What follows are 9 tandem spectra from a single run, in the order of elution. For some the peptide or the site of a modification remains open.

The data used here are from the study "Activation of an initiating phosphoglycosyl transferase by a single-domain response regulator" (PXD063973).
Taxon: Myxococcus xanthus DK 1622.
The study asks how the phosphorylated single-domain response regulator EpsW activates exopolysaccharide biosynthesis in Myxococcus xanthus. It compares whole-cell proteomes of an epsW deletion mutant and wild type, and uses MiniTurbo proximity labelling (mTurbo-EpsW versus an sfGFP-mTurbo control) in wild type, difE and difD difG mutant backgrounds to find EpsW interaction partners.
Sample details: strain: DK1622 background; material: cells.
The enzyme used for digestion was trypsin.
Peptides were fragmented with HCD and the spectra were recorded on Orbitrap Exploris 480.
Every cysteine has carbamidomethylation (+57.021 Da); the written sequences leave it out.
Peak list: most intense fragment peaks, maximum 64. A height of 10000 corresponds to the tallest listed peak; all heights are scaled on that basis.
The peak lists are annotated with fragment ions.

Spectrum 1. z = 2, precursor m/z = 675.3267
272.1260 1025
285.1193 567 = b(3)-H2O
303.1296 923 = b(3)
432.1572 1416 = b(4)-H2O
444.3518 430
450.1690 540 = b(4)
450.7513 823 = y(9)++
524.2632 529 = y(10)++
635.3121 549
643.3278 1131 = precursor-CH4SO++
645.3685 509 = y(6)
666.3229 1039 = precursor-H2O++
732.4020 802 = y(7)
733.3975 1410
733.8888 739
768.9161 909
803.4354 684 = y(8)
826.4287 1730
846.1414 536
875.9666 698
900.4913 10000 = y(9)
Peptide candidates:
#1 SNTM(ox)PASAATQVR (good)
PTMs: oxidation on M4 | Chemical formula: C53H92N18O21S | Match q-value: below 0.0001 | Organism: Myxococcus xanthus

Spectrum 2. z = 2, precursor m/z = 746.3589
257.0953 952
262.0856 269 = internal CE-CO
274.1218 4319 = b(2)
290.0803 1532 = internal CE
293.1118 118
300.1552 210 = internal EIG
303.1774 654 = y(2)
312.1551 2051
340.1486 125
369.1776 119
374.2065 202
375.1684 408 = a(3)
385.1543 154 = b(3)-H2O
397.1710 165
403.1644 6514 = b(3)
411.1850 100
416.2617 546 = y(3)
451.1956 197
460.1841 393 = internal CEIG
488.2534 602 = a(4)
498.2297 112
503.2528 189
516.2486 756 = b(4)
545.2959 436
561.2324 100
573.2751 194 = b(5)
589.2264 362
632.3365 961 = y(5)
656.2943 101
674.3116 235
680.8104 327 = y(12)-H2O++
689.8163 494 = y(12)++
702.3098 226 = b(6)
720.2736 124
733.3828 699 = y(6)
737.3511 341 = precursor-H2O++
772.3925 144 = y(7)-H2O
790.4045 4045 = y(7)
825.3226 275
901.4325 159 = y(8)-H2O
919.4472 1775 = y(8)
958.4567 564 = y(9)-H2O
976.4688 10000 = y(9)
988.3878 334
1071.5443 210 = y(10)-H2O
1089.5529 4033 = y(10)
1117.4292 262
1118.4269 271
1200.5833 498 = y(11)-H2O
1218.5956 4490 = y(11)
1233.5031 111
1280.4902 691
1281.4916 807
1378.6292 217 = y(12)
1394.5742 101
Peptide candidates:
#1 LCEIGEGTSEIQR (firm)
PTMs: only the fixed ones | Chemical formula: C60H102N18O24S | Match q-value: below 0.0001

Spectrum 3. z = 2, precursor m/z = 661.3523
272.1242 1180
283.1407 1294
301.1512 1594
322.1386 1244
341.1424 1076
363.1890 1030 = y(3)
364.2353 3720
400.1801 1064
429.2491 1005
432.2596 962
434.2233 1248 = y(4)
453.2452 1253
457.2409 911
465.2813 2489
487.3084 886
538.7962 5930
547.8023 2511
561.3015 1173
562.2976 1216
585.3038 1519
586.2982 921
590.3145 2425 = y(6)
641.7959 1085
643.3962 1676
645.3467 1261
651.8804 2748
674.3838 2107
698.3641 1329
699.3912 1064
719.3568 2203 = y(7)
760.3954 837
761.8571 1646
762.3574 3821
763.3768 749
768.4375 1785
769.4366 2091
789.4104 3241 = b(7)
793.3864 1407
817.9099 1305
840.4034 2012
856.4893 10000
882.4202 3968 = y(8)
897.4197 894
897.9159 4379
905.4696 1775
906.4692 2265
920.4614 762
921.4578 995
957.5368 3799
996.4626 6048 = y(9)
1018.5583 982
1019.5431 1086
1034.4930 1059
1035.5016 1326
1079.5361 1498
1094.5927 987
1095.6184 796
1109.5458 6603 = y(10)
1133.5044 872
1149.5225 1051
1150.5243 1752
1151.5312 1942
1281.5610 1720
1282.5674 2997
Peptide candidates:
#1 LVINYEGVASEK (firm)
PTMs: none | Chemical formula: C59H96N14O20 | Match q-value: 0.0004 | Organism: Myxococcus xanthus
Probably mixed in: GKDGVGAIMDNMDLEREK (3+), giving b(3) 301.1512, y(3) 432.2596, b(5) 457.2409, y(4) 561.3015, y(5) 674.3838, y(8) 1034.4930, y(9) 1149.5225

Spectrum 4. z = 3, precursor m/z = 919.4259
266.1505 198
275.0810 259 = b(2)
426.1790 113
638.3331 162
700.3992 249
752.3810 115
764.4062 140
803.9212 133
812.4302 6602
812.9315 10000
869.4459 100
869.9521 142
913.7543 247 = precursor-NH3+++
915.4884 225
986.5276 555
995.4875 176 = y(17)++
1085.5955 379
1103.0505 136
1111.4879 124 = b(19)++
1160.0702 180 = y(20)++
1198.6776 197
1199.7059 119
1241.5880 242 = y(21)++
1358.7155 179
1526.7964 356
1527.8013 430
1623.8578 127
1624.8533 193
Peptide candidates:
#1 NCYDTLTHDEERDVFASPAFLQK (tentative)
Probably mixed in: VNPPACLVATNPVTLDR (2+), giving y(6) 700.3992, b(7) 752.3810, y(8) 915.4884, y(9) 986.5276, y(10) 1085.5955, y(11) 1198.6776, y(12) 1358.7155, y(14) 1526.7964, y(15) 1623.8578

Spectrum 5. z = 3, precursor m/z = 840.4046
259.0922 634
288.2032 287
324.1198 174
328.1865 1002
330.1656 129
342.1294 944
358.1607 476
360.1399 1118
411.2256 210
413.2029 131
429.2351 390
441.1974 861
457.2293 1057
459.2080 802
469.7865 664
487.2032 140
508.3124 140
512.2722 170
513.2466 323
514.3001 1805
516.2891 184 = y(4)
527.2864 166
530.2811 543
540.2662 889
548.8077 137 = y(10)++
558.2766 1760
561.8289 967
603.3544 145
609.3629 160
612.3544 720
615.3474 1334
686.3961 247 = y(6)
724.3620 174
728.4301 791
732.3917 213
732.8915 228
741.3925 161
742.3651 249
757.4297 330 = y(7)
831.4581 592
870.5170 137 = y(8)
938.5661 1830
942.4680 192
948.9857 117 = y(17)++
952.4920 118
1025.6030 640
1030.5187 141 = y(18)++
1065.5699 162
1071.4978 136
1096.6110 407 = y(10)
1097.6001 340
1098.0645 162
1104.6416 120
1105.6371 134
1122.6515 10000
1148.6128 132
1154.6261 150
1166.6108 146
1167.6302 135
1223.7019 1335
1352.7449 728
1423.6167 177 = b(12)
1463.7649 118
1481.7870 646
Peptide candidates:
#1 AMQEYDEAEKLDPELAAVNLNR (good)
PTMs: none | Chemical formula: C107H171N29O39S | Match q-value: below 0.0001 | Organism: Myxococcus xanthus
Probably mixed in: VVEETPSPILTPELR (2+), giving y(2) 288.2032, b(3) 328.1865, b(4) 457.2293, y(4) 514.3001, b(5) 558.2766, y(5) 615.3474, y(6) 728.4301, b(7) 742.3651, y(8) 938.5661, y(9) 1025.6030, y(10) 1122.6515, y(11) 1223.7019, y(12) 1352.7449, y(13) 1481.7870

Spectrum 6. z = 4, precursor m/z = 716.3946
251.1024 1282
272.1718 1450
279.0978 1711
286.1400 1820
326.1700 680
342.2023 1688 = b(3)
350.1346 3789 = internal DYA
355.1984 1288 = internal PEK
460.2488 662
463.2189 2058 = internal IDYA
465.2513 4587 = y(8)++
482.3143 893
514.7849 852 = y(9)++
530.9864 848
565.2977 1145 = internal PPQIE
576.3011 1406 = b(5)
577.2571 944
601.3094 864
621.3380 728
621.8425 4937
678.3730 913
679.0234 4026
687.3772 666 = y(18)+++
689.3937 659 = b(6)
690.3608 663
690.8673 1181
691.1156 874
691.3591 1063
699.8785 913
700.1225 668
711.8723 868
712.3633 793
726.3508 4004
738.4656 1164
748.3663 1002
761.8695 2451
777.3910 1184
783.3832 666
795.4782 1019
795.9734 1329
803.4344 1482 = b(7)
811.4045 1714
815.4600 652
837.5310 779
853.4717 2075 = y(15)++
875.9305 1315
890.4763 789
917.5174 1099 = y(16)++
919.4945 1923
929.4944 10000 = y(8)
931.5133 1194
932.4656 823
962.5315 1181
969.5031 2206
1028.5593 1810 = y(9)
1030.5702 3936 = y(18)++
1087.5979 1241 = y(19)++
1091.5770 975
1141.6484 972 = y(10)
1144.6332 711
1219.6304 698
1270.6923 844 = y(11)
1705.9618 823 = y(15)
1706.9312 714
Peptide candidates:
#1 IIDYALNPEKPPQIEIVPDEELKAK (tentative)
#2 IIDYALNPEKPPQLEIVPDEELKAK (tentative)
Leucine and isoleucine cannot be told apart here.

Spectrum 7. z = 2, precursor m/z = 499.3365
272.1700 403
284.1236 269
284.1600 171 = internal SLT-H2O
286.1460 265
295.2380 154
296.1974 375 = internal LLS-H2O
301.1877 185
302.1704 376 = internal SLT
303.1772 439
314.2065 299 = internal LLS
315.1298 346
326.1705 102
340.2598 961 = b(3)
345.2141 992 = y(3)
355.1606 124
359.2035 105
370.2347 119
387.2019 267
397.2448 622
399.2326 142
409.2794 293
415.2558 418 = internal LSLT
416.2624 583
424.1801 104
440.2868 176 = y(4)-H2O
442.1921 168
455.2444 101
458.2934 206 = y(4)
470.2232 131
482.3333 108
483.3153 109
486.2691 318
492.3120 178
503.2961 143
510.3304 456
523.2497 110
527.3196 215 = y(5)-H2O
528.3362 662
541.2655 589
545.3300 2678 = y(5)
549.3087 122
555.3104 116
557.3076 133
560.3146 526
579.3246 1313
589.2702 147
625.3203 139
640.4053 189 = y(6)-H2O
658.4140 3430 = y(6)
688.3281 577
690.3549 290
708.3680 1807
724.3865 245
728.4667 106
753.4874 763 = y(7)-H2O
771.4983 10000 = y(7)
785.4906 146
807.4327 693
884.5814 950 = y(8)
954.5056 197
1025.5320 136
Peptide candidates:
#1 LILLSLTPK (firm)
PTMs: none | Chemical formula: C48H88N10O12 | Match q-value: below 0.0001 | Organism: Myxococcus xanthus
Probably mixed in: VSDPAAFVEYLQR (3+), giving y(2) 303.1772, y(3) 416.2624, b(5) 470.2232, b(6) 541.2655, y(4) 579.3246, b(7) 688.3281, y(5) 708.3680, y(6) 807.4327, y(7) 954.5056

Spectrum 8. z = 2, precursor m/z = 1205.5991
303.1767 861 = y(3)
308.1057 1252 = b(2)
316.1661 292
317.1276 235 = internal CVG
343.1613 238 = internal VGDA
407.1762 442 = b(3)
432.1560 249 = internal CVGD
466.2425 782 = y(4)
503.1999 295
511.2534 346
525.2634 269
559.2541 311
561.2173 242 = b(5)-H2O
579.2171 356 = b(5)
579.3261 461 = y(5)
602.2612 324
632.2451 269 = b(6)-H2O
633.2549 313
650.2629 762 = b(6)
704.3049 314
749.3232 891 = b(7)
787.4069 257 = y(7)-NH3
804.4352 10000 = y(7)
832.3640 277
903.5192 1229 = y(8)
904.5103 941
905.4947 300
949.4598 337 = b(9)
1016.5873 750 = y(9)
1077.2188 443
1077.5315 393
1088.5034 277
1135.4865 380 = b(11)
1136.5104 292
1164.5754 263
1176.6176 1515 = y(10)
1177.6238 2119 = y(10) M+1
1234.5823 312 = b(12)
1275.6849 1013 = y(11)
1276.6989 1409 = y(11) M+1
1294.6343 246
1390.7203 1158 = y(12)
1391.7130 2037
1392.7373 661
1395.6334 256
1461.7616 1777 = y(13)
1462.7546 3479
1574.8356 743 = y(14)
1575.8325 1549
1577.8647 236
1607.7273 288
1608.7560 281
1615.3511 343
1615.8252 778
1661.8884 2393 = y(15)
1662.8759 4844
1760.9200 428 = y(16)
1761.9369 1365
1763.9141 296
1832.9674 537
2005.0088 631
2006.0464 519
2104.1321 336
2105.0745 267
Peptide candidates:
#1 FCVGDAVSLADVCLVPQLYGAR (firm)
PTMs: only the fixed ones | Chemical formula: C106H168N28O32S2 | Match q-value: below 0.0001 | Organism: Myxococcus xanthus

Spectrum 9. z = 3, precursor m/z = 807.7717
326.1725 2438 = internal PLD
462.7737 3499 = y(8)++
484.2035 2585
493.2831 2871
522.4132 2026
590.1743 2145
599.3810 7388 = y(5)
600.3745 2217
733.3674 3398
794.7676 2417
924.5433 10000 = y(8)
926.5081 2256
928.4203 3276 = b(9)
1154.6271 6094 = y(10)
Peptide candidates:
#1 EVLEAGVDDLLITEPLDPLELK (tentative)